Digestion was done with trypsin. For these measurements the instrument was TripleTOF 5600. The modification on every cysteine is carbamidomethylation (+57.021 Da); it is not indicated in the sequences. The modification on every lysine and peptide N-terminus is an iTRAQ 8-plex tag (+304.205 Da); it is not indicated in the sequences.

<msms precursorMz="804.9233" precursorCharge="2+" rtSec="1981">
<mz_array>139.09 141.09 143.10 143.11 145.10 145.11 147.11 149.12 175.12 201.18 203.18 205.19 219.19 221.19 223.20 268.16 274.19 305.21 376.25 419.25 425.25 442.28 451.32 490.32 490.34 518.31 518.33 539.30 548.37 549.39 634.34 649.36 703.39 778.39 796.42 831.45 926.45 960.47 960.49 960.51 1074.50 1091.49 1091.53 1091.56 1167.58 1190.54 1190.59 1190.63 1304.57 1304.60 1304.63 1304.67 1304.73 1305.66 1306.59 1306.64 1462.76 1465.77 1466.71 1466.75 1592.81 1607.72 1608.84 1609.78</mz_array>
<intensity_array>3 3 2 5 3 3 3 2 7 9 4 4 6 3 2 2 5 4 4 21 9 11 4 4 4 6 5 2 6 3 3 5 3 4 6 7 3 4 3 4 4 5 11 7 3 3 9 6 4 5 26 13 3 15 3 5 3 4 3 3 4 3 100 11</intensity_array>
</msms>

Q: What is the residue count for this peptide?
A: Number of residues: 11.

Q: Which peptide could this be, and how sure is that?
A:
- NVMEQFNPGLR	0.99

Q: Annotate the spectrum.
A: y1 175.12 | internal PGL 268.16 | b1 419.25 | y4-NH3 425.25 | y4 442.28 | a2 490.34 | b2 518.33 | y5-NH3 539.30 | b3 649.36 | y6 703.39 | b4 778.39 | parent-NH3 2+ 796.42 | y7 831.45 | y8 960.49 | y9-NH3 1074.50 | y9 1091.53 | b7 1167.58 | y10 1190.59 | b9-NH3 1304.63 | parent 1608.84

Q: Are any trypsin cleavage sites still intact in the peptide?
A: No site was missed.